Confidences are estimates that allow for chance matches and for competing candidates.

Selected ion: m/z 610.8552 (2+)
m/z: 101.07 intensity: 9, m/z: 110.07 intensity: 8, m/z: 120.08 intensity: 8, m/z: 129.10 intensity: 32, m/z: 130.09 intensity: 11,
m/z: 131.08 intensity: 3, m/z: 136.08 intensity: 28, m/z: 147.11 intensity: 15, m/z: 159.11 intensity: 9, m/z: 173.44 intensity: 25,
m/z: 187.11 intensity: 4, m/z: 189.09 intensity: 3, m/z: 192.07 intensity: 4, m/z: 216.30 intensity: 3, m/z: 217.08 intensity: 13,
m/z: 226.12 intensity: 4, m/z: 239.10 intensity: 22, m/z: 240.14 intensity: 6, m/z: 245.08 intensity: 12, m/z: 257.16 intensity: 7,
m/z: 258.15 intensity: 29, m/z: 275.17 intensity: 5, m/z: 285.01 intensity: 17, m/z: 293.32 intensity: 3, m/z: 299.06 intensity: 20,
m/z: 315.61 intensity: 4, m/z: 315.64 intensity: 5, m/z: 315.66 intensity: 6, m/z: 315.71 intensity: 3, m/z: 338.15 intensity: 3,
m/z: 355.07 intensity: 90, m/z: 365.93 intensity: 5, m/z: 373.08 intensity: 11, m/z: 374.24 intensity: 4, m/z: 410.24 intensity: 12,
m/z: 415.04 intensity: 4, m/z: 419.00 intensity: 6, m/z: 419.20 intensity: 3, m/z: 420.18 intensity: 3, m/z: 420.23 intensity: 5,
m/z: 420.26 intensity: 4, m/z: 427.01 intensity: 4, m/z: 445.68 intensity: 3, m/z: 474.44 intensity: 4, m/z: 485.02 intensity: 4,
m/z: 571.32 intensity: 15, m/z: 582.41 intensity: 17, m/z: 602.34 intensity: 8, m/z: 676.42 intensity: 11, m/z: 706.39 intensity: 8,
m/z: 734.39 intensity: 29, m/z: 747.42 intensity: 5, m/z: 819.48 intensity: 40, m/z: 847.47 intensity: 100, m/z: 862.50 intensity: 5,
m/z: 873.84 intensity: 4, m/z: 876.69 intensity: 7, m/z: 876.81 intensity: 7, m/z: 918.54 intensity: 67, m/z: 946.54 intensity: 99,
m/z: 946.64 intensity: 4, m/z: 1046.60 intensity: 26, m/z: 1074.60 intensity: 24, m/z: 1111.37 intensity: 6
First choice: SVIRDYLVQK
Confidence: 0.99
Mods: none
Formula: C55H93N15O16
Theoretical neutral mass: 1219.6925 Da
Taxon: Homo sapiens
Precursor neutral mass: 1219.696 Da
Stretches of unproven order: S1-V2, I3-D5
Peak assignments:
m/z: 101.07 intensity: 9 label: imm(Q), m/z: 110.07 intensity: 8 label: ?, m/z: 120.08 intensity: 8 label: ?, m/z: 129.10 intensity: 32 label: y1-H2O, m/z: 130.09 intensity: 11 label: y1-NH3,
m/z: 131.08 intensity: 3 label: ?, m/z: 136.08 intensity: 28 label: imm(Y), m/z: 147.11 intensity: 15 label: y1, m/z: 159.11 intensity: 9 label: a2, m/z: 173.44 intensity: 25 label: ?,
m/z: 187.11 intensity: 4 label: b2, m/z: 189.09 intensity: 3 label: ?, m/z: 192.07 intensity: 4 label: ?, m/z: 216.30 intensity: 3 label: ?, m/z: 217.08 intensity: 13 label: ?,
m/z: 226.12 intensity: 4 label: ?, m/z: 239.10 intensity: 22 label: ?, m/z: 240.14 intensity: 6 label: ?, m/z: 245.08 intensity: 12 label: ?, m/z: 257.16 intensity: 7 label: y2-H2O,
m/z: 258.15 intensity: 29 label: y2-NH3, m/z: 275.17 intensity: 5 label: y2, m/z: 285.01 intensity: 17 label: ?, m/z: 293.32 intensity: 3 label: ?, m/z: 299.06 intensity: 20 label: ?,
m/z: 315.61 intensity: 4 label: ?, m/z: 315.64 intensity: 5 label: ?, m/z: 315.66 intensity: 6 label: ?, m/z: 315.71 intensity: 3 label: ?, m/z: 338.15 intensity: 3 label: ?,
m/z: 355.07 intensity: 90 label: ?, m/z: 365.93 intensity: 5 label: ?, m/z: 373.08 intensity: 11 label: ?, m/z: 374.24 intensity: 4 label: y3, m/z: 410.24 intensity: 12 label: ?,
m/z: 415.04 intensity: 4 label: ?, m/z: 419.00 intensity: 6 label: ?, m/z: 419.20 intensity: 3 label: ?, m/z: 420.18 intensity: 3 label: ?, m/z: 420.23 intensity: 5 label: ?,
m/z: 420.26 intensity: 4 label: ?, m/z: 427.01 intensity: 4 label: ?, m/z: 445.68 intensity: 3 label: ?, m/z: 474.44 intensity: 4 label: ?, m/z: 485.02 intensity: 4 label: ?,
m/z: 571.32 intensity: 15 label: b5, m/z: 582.41 intensity: 17 label: ?, m/z: 602.34 intensity: 8 label: p-NH3 2+, m/z: 676.42 intensity: 11 label: ?, m/z: 706.39 intensity: 8 label: a6,
m/z: 734.39 intensity: 29 label: b6, m/z: 747.42 intensity: 5 label: ?, m/z: 819.48 intensity: 40 label: a7, m/z: 847.47 intensity: 100 label: b7, m/z: 862.50 intensity: 5 label: ?,
m/z: 873.84 intensity: 4 label: ?, m/z: 876.69 intensity: 7 label: ?, m/z: 876.81 intensity: 7 label: ?, m/z: 918.54 intensity: 67 label: a8, m/z: 946.54 intensity: 99 label: b8,
m/z: 946.64 intensity: 4 label: ?, m/z: 1046.60 intensity: 26 label: a9, m/z: 1074.60 intensity: 24 label: b9, m/z: 1111.37 intensity: 6 label: ?

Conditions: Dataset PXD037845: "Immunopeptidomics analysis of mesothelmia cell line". The sample analysed here came from Homo sapiens. The spectra come from peptides that were not subjected to protease digestion. These spectra were measured on Orbitrap Fusion.